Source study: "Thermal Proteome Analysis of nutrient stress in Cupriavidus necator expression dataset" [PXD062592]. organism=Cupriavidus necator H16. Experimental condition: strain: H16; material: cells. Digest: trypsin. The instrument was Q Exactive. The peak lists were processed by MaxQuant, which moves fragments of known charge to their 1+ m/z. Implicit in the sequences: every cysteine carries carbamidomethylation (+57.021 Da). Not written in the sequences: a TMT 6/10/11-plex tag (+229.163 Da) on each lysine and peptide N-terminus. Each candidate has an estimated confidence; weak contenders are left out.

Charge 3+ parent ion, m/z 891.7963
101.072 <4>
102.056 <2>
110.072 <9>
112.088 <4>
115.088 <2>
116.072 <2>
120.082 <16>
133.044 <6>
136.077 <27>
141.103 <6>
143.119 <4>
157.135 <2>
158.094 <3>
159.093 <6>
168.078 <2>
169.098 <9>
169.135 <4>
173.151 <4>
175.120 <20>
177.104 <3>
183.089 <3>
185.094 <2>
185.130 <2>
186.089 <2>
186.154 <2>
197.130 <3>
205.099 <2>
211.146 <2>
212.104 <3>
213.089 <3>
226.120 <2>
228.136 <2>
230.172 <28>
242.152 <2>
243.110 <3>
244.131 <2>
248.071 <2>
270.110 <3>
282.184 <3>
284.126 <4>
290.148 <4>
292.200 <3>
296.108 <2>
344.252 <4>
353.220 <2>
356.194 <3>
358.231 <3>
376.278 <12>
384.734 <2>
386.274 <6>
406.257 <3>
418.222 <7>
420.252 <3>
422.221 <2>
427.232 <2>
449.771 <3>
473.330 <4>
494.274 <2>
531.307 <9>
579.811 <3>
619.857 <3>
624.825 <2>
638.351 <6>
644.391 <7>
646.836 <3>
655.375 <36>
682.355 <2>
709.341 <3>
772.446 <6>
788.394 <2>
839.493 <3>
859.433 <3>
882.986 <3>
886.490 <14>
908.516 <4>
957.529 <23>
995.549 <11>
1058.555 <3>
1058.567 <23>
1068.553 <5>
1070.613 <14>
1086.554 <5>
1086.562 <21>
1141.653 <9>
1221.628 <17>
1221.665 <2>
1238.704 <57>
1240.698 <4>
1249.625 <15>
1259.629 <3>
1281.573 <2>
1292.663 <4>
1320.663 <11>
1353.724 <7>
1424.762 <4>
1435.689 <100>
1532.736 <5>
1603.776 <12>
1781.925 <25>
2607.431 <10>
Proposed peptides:
* RPGDIASCYADPALANQLLGWR [high]
Monoisotopic mass: 2672.3696 Da; Mass error: -0.9 ppm; Bond coverage: 17 of 21; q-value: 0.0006; Protein: UDP-glucose 4-epimerase (galE, Q0K4P7)
Peak assignments: [(101.072, "Q immonium"), (112.088, "R-NH3 immonium"), (133.044, "C(cam) immonium"), (136.077, "Y immonium"), (141.103, "internal-PA-CO"), (157.135, "internal-IA-CO"), (158.094, "y1-NH3"), (159.093, "W immonium"), (169.098, "internal-PA"), (175.120, "y1"), (185.094, "internal-DP-CO"), (185.130, "internal-IA"), (186.089, "internal-AN"), (213.089, "internal-DP"), (230.172, "tag ion"), (242.152, "internal-QL"), (243.110, "internal-NQ"), (248.071, "internal-SC"), (270.110, "internal-PGD"), (282.184, "internal-PAL"), (284.126, "internal-ADP"), (353.220, "internal-PALA"), (356.194, "internal-NQL"), (384.734, "b5²⁺"), (386.274, "b1"), (418.222, "y3"), (420.252, "b6²⁺"), (427.232, "internal-LANQ"), (531.307, "y4"), (619.857, "y11²⁺"), (638.351, "b4-NH3"), (644.391, "y5"), (655.375, "b4"), (709.341, "b11-H2O²⁺"), (772.446, "y6"), (839.493, "b6"), (886.490, "y7"), (908.516, "b7-H2O"), (957.529, "y8"), (1058.567, "a8"), (1068.553, "b8-H2O"), (1070.613, "y9"), (1086.554, "b8"), (1141.653, "y10"), (1221.628, "a9"), (1221.665, "y11-NH3"), (1238.704, "y11"), (1249.625, "b9"), (1292.663, "a10"), (1320.663, "b10"), (1353.724, "y12"), (1424.762, "y13"), (1435.689, "b11"), (1532.736, "b12"), (1603.776, "b13")]